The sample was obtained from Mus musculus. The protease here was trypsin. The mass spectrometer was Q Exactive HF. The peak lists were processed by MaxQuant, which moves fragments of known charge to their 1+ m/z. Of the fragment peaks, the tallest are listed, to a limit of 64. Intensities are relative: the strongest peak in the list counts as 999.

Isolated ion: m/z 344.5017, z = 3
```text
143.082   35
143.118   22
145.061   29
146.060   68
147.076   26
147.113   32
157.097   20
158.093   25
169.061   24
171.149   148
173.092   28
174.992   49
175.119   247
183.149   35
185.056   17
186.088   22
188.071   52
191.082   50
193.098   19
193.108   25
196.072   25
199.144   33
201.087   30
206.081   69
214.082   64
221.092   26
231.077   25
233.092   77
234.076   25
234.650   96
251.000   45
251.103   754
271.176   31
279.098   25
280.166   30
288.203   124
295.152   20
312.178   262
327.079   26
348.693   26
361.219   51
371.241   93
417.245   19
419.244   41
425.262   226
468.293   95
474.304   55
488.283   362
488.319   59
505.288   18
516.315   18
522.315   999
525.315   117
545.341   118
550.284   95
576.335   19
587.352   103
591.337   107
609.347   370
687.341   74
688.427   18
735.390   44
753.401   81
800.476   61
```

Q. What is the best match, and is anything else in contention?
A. DYGSSPLHR [secure, 99%]

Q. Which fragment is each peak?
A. 175.119 [y1 +R], 312.178 [y2 +H], 425.262 [y3 +L], 522.315 [y4 +P], 609.347 [y5 +S], 348.693 [y6^2 +S], 753.401 [y7 +G], 279.098 [b2 +DY], 158.093 [y1-NH3], 295.152 [y2-NH3], 505.288 [y4-NH3], 591.337 [y5-H2O], 735.390 [y7-H2O], 251.103 [a2], 145.061 [internal-GS], 193.098 [internal-YG-CO], 221.092 [internal-YG]

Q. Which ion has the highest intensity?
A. At m/z 522.315: y4, corresponding to the last 4 residues (PLHR), charge 1+.

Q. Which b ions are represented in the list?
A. b2.

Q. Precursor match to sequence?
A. The calculated m/z comes out at 344.5017, for an error of +0.1 ppm.

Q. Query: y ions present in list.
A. y1, y2, y3, y4, y5, y6 and y7.